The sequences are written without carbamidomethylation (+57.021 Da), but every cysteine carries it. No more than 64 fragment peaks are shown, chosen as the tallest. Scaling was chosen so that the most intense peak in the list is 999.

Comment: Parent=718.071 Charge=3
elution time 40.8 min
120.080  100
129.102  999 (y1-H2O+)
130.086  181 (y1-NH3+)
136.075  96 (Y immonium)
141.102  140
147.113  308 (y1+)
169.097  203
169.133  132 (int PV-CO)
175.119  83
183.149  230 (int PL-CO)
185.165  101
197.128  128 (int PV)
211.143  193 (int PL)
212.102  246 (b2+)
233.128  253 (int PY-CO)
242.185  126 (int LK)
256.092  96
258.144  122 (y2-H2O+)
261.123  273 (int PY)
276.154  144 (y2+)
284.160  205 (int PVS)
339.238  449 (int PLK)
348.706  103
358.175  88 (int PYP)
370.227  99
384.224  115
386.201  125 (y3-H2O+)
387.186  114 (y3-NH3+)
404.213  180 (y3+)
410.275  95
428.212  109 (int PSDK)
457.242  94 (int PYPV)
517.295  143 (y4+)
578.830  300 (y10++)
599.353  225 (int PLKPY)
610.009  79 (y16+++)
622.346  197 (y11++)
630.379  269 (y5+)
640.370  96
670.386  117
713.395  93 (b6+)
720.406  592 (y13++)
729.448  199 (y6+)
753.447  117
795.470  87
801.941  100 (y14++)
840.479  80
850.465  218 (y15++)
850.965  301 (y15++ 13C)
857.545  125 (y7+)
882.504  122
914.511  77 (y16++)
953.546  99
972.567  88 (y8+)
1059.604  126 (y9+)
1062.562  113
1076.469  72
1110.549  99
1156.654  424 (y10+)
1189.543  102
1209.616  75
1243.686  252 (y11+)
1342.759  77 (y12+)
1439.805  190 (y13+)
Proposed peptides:
1. [Carbamyl]-APLKPYPVSPSDKVLIQEK (99%)
Modifications: carbamylation on the N-terminus; Theoretical neutral mass: 2151.1940 Da; Share of listed intensity explained: 79%; Cleavages seen: 17 of 18; Organism: Homo sapiens; Residues the ladder does not order: A1-P2

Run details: The sample was sourced from Homo sapiens. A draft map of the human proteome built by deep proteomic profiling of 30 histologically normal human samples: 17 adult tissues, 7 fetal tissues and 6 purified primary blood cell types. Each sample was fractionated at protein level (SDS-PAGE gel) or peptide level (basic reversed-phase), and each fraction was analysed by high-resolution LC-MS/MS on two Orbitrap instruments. Recorded for this sample: clinical group: histologically normal; time: fetal; material: testis; extract: basic reversed-phase peptide fractionation; method: basic reversed-phase fractionation, LTQ Orbitrap Elite; fraction: 08. The peptides result from digestion with trypsin. Fragmentation was done with HCD.